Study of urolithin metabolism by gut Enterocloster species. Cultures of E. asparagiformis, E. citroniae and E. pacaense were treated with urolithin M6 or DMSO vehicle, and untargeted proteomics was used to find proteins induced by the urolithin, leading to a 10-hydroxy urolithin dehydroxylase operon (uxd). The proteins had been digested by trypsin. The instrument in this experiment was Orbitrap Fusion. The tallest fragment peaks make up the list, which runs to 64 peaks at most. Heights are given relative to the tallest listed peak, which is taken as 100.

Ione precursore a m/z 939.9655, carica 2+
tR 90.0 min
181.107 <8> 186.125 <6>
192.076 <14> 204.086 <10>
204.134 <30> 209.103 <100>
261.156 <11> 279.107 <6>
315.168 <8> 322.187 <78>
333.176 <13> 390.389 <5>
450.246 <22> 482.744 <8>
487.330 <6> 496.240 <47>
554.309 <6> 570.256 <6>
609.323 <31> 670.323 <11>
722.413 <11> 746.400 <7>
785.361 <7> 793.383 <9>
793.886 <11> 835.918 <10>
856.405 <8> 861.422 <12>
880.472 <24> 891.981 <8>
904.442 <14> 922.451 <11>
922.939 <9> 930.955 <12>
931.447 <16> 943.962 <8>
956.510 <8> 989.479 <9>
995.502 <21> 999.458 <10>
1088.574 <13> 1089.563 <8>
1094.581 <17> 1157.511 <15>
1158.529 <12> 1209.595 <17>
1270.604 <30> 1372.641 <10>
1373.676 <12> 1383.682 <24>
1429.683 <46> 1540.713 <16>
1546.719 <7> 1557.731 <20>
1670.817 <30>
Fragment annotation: y2 at 204.13 | y3 at 333.18 | y4 at 496.24 | y5 at 609.32 | y6 at 722.41 | y8 at 880.47 | y9 at 995.50 | y10 at 1094.58 | y11 at 1209.60 | y12 at 1372.64 | y13 at 1429.68 | y14 at 1557.73 | y15 at 1670.82 | y15++ at 835.92 | y16++ at 904.44 | b2 at 209.10 | b3 at 322.19 | b4 at 450.25 | b6 at 670.32 | b7 at 785.36 | b9 at 999.46 | b11 at 1157.51 | b12 at 1270.60 | b13 at 1383.68 | y2-H2O at 186.13 | y3-H2O at 315.17 | y14-NH3 at 1540.71 | b11-H2O++ at 570.26 | a2 at 181.11 | precursor-H2O++ at 930.96 | precursor-NH3++ at 931.45
Call: AHLQGYDVDSAIIYEGK (prob. 0.99)
Mass error: +0.3 ppm | Protein's organism: [Clostridium] asparagiforme | Residues whose order the peaks leave open: S10-A11, G16-K17